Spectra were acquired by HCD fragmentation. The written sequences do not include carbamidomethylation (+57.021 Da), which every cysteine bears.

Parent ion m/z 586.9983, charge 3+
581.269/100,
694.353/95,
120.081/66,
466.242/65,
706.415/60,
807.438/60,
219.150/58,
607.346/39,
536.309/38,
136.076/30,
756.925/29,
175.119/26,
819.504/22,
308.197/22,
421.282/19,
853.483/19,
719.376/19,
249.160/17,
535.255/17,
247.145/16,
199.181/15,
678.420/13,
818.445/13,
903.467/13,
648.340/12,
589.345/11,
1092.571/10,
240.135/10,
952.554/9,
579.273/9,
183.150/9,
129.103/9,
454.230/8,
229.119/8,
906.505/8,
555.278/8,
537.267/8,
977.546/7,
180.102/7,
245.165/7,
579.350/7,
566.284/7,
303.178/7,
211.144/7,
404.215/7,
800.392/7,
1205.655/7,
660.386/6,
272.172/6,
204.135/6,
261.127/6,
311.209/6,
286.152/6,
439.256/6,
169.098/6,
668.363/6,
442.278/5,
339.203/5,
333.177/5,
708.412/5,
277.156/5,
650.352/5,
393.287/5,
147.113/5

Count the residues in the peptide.
Its length is 15 residues.

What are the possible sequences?
1. FVPPLLDAVLIDYQR	99%

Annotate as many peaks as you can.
{"y1": 175.12, "y2": 303.18, "y3": 466.24, "y4": 581.27, "y5": 694.35, "y6": 807.44, "y7": 906.51, "y8": 977.55, "y9": 1092.57, "y10": 1205.66, "y13(2+)": 756.93, "b2": 247.15, "b8": 853.48, "b9": 952.55, "y2-17": 286.15, "a2": 219.15, "int PL-28": 183.15, "int PL": 211.14, "int LD": 229.12, "int PPL": 308.20, "int PPLL": 421.28, "int PLLD": 439.26, "int PPLLD": 536.31, "int PPLLDA": 607.35, "immonium F": 120.08, "immonium Y": 136.08}